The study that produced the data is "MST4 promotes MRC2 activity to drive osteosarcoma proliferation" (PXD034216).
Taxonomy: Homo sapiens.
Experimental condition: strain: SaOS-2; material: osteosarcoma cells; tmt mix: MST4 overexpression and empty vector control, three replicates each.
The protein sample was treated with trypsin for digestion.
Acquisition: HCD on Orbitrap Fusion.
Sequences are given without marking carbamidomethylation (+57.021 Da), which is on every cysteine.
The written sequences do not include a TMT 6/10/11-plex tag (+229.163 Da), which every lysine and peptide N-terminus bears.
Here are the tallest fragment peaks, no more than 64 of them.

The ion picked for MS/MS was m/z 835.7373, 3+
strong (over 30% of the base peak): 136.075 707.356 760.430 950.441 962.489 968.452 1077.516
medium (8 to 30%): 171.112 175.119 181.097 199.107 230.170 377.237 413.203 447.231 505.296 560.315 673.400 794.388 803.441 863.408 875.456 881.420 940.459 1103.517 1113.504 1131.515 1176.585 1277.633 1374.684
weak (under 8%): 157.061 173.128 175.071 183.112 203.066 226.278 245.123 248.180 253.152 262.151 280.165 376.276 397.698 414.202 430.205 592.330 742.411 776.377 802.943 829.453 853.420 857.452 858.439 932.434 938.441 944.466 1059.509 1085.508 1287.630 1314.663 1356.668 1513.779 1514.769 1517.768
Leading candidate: FQSDSSSYPTVDSN[Deamidated]SLLGQSR (99%)
Theoretical neutral mass: 2504.1870 Da; Precursor mass error: +1.2 ppm; Bond coverage: 19 of 20; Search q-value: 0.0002; Source protein: Serine/arginine repetitive matrix protein 2 (SRRM2, Q9UQ35); Protein positions: 1138-1158; Species: Homo sapiens; Precursor neutral mass: 2504.190 Da; Order taken from the database: G18-Q19
Peak assignments: y1 = 175.119, y2 = 262.151, y4 = 447.231, y5 = 560.315, y6 = 673.400, y7 = 760.430, y8 = 875.456, y9 = 962.489, y10 = 1077.516, y11 = 1176.585, y12 = 1277.633, y13 = 1374.684, b1 = 377.237, b2 = 505.296, b3 = 592.330, b4 = 707.356, b5 = 794.388, b6 = 881.420, b7 = 968.452, b8 = 1131.515, y2-NH3 = 245.123, y4-NH3 = 430.205, y8-H2O = 857.452, y8-NH3 = 858.439, y10-H2O = 1059.509, y13-H2O = 1356.668, b5-H2O = 776.377, b6-H2O = 863.408, b7-H2O = 950.441, b8-H2O = 1113.504, a6 = 853.420, a7 = 940.459, a8 = 1103.517, internal-SS-H2O = 157.061, internal-LG = 171.112, internal-SS = 175.071, internal-PT-H2O = 181.097, internal-PT = 199.107, internal-SD = 203.066, internal-PTVD = 413.203, immonium Y = 136.075, tag ion = 230.170